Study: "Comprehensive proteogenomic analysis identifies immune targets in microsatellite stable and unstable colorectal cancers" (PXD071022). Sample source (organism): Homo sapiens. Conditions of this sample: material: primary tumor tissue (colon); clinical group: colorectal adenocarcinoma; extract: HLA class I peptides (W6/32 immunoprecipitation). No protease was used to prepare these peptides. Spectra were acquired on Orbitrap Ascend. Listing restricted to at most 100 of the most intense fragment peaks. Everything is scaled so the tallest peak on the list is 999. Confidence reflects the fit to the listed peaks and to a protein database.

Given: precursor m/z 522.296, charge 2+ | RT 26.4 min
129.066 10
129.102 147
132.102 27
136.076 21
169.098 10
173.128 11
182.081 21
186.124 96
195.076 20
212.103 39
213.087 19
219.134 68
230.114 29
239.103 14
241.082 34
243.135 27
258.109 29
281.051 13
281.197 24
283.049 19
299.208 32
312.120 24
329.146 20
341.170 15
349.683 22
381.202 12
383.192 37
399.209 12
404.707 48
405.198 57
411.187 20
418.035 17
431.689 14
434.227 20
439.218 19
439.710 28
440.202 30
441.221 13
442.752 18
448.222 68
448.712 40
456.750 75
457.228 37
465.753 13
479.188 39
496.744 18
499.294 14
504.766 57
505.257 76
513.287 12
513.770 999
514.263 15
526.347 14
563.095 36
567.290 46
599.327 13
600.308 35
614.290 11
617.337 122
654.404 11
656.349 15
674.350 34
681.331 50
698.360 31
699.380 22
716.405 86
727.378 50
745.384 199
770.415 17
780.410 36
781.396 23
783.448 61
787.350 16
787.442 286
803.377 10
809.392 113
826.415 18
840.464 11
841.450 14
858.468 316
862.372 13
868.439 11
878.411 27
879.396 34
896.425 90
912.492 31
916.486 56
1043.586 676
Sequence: GKIARQEEL [near certain]
Modifications: none | Chemical formula: C44H78N14O15 | Share of listed intensity explained: 33% | Cleavages seen: 7 of 8 | Measured neutral mass: 1042.577 Da | Order not fixed by the main ion series: G1-K2
Peak annotations: 1043.586 precursor; 858.468 y7; 745.384 y6; 186.124 b2; 456.750 b8^2+; 783.448 b7; 727.378 y6-H2O; 674.350 y5; 299.208 b3; 912.492 b8; 243.135 y2-H2O; 132.102 y1; 281.197 b3-H2O; 526.347 b5; 513.287 precursor-H2O^2+; 840.464 y7-H2O; 654.404 b6; 169.098 b2-NH3
Looks chimeric with: QEAVRNQSL (2+, m/z 522.78): 219.134 y2; 258.109 b2; 329.146 b3; 617.337 y5; 698.360 b6; 716.405 y6; 787.442 y7; 826.415 b7; 916.486 y8